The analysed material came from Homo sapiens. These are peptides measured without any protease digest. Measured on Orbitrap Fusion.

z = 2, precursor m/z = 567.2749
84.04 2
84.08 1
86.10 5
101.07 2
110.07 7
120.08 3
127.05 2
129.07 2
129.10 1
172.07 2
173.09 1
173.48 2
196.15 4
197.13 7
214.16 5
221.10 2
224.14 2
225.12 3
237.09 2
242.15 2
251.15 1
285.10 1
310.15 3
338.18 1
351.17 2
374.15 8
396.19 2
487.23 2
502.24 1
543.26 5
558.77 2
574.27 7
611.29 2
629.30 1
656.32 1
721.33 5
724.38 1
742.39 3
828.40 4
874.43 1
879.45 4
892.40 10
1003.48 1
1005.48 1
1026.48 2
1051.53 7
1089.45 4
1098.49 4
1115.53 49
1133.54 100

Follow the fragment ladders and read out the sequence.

For the precursor at m/z 567.2749 in charge state 2+, the neutral mass is 1132.535 Da.

y series, reading in from the C-terminus, initial value water plus a proton (19.018):
y2 237.09: +218.07 = a gap that fits A + M(+15.99), or M + S (order open)
y3 374.15: +137.06 = H
y4 487.23: +113.08 = L/I
y5 574.27: +87.04 = S
y6 721.33: +147.06 = F
y8 892.40: +171.07 = a gap that fits G + N (order open)
y9 1005.48: +113.08 = L/I
The last y ion falls 128.06 short of MH+, which corresponds to Q

Reading, N- to C-terminus: QL(171.07 Da)FSLH(218.07 Da) (unresolved stretches are given as masses). Each L may be isoleucine.

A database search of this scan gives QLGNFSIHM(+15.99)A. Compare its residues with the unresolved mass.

GN accounts for the 171.07 gap (calc. 171.064).
M(+15.99)A accounts for the 218.07 gap (calc. 218.073).
Total: 1132.534 Da calculated, 1132.535 Da from the precursor.

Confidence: 0.99
Assigned peaks: [(237.09, "y2"), (374.15, "y3"), (487.23, "y4"), (574.27, "y5"), (721.33, "y6"), (892.40, "y8"), (1005.48, "y9"), (242.15, "b2"), (173.09, "y2-CH4SO"), (310.15, "y3-CH4SO"), (828.40, "y8-CH4SO"), (224.14, "b2-H2O"), (225.12, "b2-NH3"), (396.19, "b4-NH3"), (543.26, "b5-NH3"), (629.30, "b6-H2O"), (742.39, "b7-H2O"), (879.45, "b8-H2O"), (1026.48, "b9-H2O"), (101.07, "a1"), (214.16, "a2"), (1133.54, "prec"), (338.18, "SIH internal"), (84.04, "imm Q-NH3"), (86.10, "imm L/I"), (110.07, "imm H"), (120.08, "imm F")]